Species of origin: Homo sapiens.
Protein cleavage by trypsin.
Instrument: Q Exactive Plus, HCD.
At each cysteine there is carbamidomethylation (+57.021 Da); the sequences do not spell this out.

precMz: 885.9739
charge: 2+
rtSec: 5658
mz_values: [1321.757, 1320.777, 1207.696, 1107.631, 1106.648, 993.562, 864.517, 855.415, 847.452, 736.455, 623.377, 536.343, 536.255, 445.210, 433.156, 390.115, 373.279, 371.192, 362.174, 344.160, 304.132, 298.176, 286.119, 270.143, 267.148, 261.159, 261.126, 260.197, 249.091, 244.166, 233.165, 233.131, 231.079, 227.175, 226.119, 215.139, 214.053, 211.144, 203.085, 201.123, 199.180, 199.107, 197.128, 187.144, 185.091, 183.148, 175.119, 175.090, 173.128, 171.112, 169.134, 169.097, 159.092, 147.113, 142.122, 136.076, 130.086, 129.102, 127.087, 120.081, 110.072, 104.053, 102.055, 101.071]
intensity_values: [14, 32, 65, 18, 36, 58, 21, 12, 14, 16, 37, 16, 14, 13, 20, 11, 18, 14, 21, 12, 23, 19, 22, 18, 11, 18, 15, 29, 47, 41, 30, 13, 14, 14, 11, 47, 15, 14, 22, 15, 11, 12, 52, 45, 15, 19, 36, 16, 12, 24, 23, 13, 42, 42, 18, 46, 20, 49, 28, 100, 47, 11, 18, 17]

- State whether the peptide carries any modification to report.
  Yes, specifically oxidation on M4.

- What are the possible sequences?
  1. AMTM(+15.99)LTIEQLSYLLK (prob. 0.99)

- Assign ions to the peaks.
  immonium Q = 101.071, immonium E = 102.055, immonium M = 104.053, y1-H2O = 129.102, y1-NH3 = 130.086, immonium Y = 136.076, y1 = 147.113, a2 = 175.090, b2 = 203.085, y2 = 260.197, b3-H2O = 286.119, b3 = 304.132, TM(+15.99)L internal = 362.174, IEQ internal = 371.192, y3 = 373.279, b4-H2O = 433.156, y4 = 536.343, y5 = 623.377, y6 = 736.455, y7 = 864.517, y8 = 993.562, y9 = 1106.648, y10 = 1207.696, y11 = 1320.777